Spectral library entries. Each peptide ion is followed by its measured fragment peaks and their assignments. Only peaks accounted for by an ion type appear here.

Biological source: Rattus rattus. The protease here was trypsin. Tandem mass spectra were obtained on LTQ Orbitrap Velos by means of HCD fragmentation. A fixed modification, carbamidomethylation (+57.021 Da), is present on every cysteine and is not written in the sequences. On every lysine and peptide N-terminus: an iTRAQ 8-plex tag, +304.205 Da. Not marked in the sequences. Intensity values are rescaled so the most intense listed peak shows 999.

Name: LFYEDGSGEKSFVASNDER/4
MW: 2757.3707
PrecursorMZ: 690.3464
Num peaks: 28
102.055 150 E immonium
136.076 822 Y immonium
175.119 209 y1
265.119 62 YE-CO internal
293.114 114 YE internal
304.162 682 y2
305.210 207 intact tag
390.300 102 a1
408.141 75 YED internal
418.295 999 b1
533.232 70 y4
537.368 198 a2
565.364 945 b2
619.371 63 GEK internal
620.265 275 y5
700.432 98 a3
728.428 299 b3
728.888 57 y10++
790.370 378 y7
821.923 65 y12++
857.471 135 b4
893.951 101 y14++
902.475 57 b11-H2O++
937.438 127 y8
951.459 56 y15++
972.498 106 b5
1024.472 163 y9
1029.519 56 b6
How sure: 0.99

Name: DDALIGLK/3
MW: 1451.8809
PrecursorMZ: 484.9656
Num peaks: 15
143.118 110 IG-CO internal
171.113 33 IG internal
305.209 40 intact tag
420.236 203 b1
451.315 373 y1
517.253 36 b2-H2O
535.262 999 b2
564.398 59 y2
578.305 102 a3
606.300 896 b3
621.420 196 y3
691.389 151 a4
719.384 332 b4
734.504 22 y4
889.489 24 b6
How sure: 0.99

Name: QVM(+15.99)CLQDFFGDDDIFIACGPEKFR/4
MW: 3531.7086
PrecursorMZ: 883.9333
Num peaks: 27
133.043 163 C(cam) immonium
244.093 171 QD internal
308.073 100 M(+15.99)C internal
346.088 116 DDD internal
403.110 195 GDDD internal
433.268 999 b1
504.344 111 a2
517.205 126 CLQD internal
532.336 703 b2
615.372 126 b3-CH4SO
634.838 185 y8++
679.371 462 b3
691.381 136 y9++
764.914 171 y10++
765.413 222 y10++ isotope
839.402 333 b4
952.488 228 b5
980.586 110 y5
1022.508 161 y15++
1023.008 285 y15++ isotope
1037.602 290 y6
1096.041 126 y16++
1096.544 246 y16++ isotope
1195.576 159 b7
1197.636 214 y7
1268.667 358 y8
1381.750 99 y9
How sure: 0.99